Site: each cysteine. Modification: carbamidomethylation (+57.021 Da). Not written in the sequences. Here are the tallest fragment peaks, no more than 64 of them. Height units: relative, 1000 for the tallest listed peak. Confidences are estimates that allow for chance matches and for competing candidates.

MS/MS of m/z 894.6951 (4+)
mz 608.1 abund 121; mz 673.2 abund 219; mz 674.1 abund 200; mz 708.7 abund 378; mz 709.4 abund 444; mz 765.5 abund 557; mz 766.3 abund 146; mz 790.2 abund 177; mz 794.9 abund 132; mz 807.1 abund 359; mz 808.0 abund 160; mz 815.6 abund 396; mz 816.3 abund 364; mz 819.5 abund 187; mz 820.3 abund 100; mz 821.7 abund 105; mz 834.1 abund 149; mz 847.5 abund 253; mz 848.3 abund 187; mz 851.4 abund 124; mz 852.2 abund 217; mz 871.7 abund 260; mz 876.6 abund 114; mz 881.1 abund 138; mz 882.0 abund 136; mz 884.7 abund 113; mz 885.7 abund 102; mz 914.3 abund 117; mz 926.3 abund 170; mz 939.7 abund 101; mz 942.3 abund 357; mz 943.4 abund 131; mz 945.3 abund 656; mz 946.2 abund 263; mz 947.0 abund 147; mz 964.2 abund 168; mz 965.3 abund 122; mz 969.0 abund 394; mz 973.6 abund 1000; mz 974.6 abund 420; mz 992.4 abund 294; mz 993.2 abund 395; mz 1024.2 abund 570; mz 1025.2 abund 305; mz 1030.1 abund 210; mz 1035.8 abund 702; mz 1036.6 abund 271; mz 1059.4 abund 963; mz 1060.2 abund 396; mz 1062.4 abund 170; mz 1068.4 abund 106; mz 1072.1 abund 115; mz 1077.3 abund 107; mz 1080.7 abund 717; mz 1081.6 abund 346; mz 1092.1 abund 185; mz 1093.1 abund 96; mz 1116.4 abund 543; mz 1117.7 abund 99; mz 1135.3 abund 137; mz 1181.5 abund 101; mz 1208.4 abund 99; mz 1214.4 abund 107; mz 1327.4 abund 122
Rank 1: ATEVAEAAGHAAEHALTPSAYIAEHLQNFNSIGGK
Assignment confidence: secure, 99%
Bond coverage: 10 of 34
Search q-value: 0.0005
From protein: ATP synthase subunit a (atpB, A0A7X2LBU7)
Location: 2-36
Neutral mass: 3574.751 Da
Marked peaks:
  765.5 b16^2+
  816.3 b17^2+
  945.3 y27^3+
  969.0 y28^3+
  973.6 y18^2+
  1024.2 y19^2+
  1035.8 y30^3+
  1059.4 y31^3+
  1080.7 y20^2+
  1116.4 y21^2+
  1181.5 b24^2+
  1208.4 b13

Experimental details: The protease used was trypsin. Instrument: LTQ Orbitrap. Low-resolution MS/MS; allow 0.5 m/z on fragment masses.